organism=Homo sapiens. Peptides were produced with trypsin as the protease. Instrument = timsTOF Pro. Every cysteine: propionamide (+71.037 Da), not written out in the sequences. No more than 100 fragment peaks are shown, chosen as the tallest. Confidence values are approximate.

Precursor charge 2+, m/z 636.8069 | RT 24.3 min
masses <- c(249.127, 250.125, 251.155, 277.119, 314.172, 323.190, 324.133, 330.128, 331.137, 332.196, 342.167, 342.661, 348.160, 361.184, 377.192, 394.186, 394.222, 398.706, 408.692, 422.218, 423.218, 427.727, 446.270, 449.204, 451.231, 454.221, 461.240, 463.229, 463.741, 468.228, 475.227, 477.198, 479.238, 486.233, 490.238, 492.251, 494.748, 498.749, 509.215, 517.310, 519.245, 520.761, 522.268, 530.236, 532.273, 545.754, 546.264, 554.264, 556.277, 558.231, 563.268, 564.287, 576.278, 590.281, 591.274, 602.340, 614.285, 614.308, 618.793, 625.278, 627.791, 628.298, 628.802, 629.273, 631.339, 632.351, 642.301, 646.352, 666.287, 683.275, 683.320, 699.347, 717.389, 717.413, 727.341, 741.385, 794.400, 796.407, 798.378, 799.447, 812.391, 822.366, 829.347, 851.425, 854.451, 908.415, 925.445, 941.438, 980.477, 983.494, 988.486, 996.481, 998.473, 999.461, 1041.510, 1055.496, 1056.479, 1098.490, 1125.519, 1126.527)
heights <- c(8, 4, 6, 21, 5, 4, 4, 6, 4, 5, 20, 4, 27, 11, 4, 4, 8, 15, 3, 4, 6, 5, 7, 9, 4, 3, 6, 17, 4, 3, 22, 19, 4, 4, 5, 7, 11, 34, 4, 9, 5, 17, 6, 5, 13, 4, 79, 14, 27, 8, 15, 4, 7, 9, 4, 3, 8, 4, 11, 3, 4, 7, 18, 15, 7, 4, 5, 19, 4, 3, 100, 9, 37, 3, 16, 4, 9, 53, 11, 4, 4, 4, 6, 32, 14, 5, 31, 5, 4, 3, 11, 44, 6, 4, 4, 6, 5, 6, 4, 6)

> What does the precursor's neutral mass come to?
Neutral mass: 1271.599 Da; formula: (m/z − 1.00728) × 2.

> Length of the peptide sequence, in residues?
A total of 11 residues.

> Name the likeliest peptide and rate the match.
{"FEAELHANADR": "high, 99%"}

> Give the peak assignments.
a2	249.13
b2	277.12
int AEL	314.17
int EAE	330.13
y6^2	342.17
b3	348.16
y3	361.18
int HANA	394.19
y7^2	398.71
a4	449.20
int AELH	451.23
y8-H2O^2	454.22
y8^2	463.23
y4	475.23
b4	477.20
y9-NH3^2	490.24
y9^2	498.75
y5	546.26
y10-H2O^2	554.26
y10^2	563.27
b5	590.28
prec-H2O^2	627.79
prec-NH3^2	628.30
y6-NH3	666.29
y6	683.32
a6	699.35
b6	727.34
y7	796.41
b7	798.38
y8-NH3	908.42
y8	925.45
y9	996.48
b10	1098.49
y10	1125.52
y10 iso1	1126.53

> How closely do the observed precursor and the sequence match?
The expected m/z is 636.8020, making the error +7.7 ppm.